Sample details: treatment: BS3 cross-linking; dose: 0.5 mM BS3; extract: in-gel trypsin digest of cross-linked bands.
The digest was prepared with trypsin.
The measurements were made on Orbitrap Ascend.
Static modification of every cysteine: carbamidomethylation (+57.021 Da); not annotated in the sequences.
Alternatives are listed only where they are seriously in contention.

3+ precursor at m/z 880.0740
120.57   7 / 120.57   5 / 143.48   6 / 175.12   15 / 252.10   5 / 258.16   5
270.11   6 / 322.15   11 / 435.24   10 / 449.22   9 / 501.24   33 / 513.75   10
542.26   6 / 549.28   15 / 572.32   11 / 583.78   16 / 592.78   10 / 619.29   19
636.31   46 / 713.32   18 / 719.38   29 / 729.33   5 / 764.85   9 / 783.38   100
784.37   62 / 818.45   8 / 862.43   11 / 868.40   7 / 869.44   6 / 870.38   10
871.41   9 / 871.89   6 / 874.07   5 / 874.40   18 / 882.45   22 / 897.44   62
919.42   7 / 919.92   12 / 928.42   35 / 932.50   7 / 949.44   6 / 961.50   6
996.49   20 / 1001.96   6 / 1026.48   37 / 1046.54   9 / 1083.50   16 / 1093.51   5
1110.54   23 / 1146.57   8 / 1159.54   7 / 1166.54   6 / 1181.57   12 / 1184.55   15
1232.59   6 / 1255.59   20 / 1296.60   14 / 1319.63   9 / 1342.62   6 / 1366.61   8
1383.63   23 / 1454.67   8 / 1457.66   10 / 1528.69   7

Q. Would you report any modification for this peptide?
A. Yes. On the peptide: oxidation on M23.

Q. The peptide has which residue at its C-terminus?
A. Arginine (R)

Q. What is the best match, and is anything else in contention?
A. RTQDPDAIEGTASDANNVFSNLM(ox)R (almost certain)

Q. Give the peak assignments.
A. 175.12 is y1; 258.16 is b2; 322.15 is y2; 435.24 is y3; 449.22 is b8++; 501.24 is b4; 513.75 is b9++; 542.26 is b10++; 549.28 is y4; 572.32 is y5-CH4SO; 583.78 is b11-H2O++; 592.78 is b11++; 636.31 is y5; 713.32 is b6; 719.38 is y6-CH4SO; 729.33 is b14++; 764.85 is b15++; 783.38 is y6; 818.45 is y7-CH4SO; 870.38 is b17-NH3++; 874.07 is parent-H2O+++; 874.40 is parent-NH3+++; 882.45 is y7; 897.44 is b8; 919.42 is b18-H2O++; 919.92 is b18-NH3++; 928.42 is b18++; 932.50 is y8-CH4SO; 996.49 is y8; 1001.96 is b19++; 1026.48 is b9; 1046.54 is y9-CH4SO; 1083.50 is b10; 1093.51 is y9-NH3; 1110.54 is y9; 1166.54 is b11-H2O; 1181.57 is y10; 1184.55 is b11; 1255.59 is b12; 1296.60 is y11; 1319.63 is y12-CH4SO; 1342.62 is b13; 1366.61 is y12-NH3; 1383.63 is y12; 1454.67 is y13; 1457.66 is b14; 1528.69 is b15

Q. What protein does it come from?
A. Condensin complex subunit dpy-26 (dpy-26, G5EGE9), residues 1207 to 1230.

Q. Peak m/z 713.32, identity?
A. m/z 713.32 is assigned as b6, that is, the first 6 residues (RTQDPD), charge 1+.

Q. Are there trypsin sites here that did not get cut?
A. 1, located after R1.

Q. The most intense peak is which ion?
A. m/z 783.38 is labelled y6, which refers to the last 6 residues (FSNLMR), charge 1+.